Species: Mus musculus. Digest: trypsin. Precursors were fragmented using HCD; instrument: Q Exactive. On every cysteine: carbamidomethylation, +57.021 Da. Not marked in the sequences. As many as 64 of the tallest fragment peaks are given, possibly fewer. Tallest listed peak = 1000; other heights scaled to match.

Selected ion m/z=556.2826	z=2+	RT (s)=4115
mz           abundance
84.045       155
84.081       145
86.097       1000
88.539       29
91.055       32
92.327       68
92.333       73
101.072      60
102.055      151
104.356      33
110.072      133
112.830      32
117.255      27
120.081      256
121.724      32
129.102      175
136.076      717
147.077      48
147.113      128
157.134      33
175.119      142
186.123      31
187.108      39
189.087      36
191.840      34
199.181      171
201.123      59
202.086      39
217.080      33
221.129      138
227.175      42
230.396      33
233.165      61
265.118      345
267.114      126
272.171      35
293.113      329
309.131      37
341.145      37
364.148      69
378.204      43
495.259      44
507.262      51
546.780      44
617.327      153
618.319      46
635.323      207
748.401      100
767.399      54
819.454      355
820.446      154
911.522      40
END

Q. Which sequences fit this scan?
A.
#1 YEALQNFAR	99%

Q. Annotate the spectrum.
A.
ion	m/z
E-H2O immonium	84.045
L/I immonium	86.097
Q immonium	101.072
E immonium	102.055
F immonium	120.081
Y immonium	136.076
y1	175.119
a2	265.118
b2	293.113
b3	364.148
y4	507.262
y5	635.323
y6	748.401
y7	819.454